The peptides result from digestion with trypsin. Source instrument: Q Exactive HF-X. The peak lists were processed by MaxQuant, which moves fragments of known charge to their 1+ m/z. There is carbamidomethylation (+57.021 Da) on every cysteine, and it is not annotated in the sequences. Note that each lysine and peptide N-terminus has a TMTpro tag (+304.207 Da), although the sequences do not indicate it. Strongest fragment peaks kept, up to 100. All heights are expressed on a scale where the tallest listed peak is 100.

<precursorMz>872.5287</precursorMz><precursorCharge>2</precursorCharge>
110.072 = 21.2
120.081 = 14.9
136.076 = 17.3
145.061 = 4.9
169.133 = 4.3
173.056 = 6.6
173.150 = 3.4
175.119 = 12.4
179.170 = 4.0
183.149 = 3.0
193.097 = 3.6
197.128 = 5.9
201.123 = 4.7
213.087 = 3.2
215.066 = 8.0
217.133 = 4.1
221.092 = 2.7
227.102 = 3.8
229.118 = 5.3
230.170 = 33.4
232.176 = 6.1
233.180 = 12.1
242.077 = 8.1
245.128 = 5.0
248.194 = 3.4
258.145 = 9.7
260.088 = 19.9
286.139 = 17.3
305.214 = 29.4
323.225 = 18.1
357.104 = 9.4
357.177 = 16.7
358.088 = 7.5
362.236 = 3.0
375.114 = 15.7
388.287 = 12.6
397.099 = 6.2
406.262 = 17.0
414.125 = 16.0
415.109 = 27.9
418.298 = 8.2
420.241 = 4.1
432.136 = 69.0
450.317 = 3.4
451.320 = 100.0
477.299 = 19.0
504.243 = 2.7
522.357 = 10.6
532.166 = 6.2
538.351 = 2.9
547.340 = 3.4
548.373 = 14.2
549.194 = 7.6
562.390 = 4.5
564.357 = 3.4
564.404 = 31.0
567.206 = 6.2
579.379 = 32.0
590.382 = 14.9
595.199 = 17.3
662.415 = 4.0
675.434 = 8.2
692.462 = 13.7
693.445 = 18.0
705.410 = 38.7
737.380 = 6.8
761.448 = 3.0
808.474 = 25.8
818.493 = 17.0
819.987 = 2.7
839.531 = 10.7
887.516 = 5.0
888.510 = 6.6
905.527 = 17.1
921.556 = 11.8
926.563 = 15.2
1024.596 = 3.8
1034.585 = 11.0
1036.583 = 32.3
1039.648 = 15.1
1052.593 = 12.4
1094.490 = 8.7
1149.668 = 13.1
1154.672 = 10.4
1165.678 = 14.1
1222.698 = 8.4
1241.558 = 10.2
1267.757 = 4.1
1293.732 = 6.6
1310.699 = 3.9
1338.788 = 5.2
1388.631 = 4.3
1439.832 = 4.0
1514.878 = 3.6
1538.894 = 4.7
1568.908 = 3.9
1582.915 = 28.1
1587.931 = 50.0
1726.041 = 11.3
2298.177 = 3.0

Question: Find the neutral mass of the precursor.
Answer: 1743.043 Da = 2 × (m/z − 1.00728).

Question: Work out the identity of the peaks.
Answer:
120.081 → imm. F
305.214 → intact tag
406.262 → b1
451.320 → y1
477.299 → b2
522.357 → y2
562.390 → a3
579.379 → y3
590.382 → b3
675.434 → y4-NH3
692.462 → y4
705.410 → b4
818.493 → b5
839.531 → y5
887.516 → b6-H2O
905.527 → b6
926.563 → y6
1024.596 → a7
1034.585 → b7-H2O
1039.648 → y7
1052.593 → b7
1154.672 → y8
1165.678 → b8
1222.698 → b9
1267.757 → y9
1293.732 → b10
1338.788 → y10

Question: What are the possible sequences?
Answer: TAIDLSFLGAK - 99%

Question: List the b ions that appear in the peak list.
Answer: b1, b2, b3, b4, b5, b6, b7, b8, b9 and b10.

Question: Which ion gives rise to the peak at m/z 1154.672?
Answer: The peak at m/z 1154.672 belongs to y8, i.e. the last 8 residues (DLSFLGAK), charge 1+.